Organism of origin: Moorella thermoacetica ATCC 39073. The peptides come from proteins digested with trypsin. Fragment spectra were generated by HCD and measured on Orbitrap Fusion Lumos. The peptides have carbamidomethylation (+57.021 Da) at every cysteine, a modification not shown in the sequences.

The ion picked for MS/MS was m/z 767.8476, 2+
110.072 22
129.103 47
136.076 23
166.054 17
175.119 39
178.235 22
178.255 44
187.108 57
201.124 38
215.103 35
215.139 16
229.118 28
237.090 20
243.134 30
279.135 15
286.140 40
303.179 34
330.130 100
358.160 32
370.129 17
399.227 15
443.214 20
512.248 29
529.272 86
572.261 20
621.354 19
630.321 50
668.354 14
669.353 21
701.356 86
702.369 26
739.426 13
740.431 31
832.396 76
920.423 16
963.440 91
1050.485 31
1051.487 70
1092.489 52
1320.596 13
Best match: DVDLEMMATPEQR
Probability: 99%
PTMs: none
Formula: C62H103N17O24S2
Precursor error: +0.2 ppm
Bonds covered: 10 of 12
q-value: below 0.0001
Marked peaks:
  175.119 y1
  187.108 a2
  201.124 internal DL-CO
  215.103 b2
  215.139 internal LE-CO
  229.118 internal DL
  243.134 internal LE
  303.179 y2
  330.130 b3
  358.160 internal DLE
  443.214 b4
  512.248 y4-NH3
  529.272 y4
  572.261 b5
  630.321 y5
  701.356 y6
  832.396 y7
  963.440 y8
  1092.489 y9
  1320.596 y11